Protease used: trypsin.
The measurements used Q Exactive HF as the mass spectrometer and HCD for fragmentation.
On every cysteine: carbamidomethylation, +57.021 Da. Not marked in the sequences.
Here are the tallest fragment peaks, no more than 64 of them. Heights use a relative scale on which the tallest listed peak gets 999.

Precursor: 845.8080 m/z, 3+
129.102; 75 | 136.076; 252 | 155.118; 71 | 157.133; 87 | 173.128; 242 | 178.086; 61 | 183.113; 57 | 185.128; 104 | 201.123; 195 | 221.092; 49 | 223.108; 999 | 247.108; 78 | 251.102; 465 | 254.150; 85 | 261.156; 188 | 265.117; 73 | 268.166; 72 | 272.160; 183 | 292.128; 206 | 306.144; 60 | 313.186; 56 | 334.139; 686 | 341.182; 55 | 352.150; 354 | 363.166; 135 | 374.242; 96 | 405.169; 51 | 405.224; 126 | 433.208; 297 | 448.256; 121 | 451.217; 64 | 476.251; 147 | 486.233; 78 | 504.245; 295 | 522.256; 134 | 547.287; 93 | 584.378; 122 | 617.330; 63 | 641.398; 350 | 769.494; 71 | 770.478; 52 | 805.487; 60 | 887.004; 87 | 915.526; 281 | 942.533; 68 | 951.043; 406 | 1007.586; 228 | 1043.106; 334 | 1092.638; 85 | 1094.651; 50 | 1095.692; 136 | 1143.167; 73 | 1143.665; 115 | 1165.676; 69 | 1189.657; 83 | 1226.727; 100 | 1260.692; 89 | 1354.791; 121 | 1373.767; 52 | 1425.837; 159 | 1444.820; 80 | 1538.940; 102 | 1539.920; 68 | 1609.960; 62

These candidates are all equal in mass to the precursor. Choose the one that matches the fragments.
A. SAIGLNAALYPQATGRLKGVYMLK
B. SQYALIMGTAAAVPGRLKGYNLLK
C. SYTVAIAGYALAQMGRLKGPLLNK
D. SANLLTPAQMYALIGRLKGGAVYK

C

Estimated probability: 99%
Explained peaks:
m/z 261.16: y2
m/z 374.24: y3
m/z 584.38: y5
m/z 641.40: y6
m/z 769.49: y7
m/z 1095.69: y10
m/z 1354.79: y12
m/z 1425.84: y13
m/z 1609.96: y15
m/z 805.49: y15++
m/z 915.53: y17++
m/z 951.04: y18++
m/z 1007.59: y19++
m/z 1043.11: y20++
m/z 1092.64: y21++
m/z 1143.17: y22++
m/z 251.10: b2
m/z 352.15: b3
m/z 451.22: b4
m/z 522.26: b5
m/z 129.10: y1-H2O
m/z 942.53: y18-NH3++
m/z 334.14: b3-H2O
m/z 433.21: b4-H2O
m/z 504.25: b5-H2O
m/z 617.33: b6-H2O
m/z 223.11: a2
m/z 157.13: AI-CO internal
m/z 173.13: TV-CO internal
m/z 183.11: TV-H2O internal
m/z 185.13: AI internal
m/z 201.12: TV internal
m/z 221.09: GY internal
m/z 247.11: YT-H2O internal
m/z 254.15: TVA-H2O internal
m/z 265.12: YT internal
m/z 268.17: GPL internal
m/z 272.16: TVA internal
m/z 292.13: AGY internal
m/z 313.19: LAQ internal
m/z 363.17: AGYA internal
m/z 136.08: immonium Y
m/z 1143.67: y22++ M+1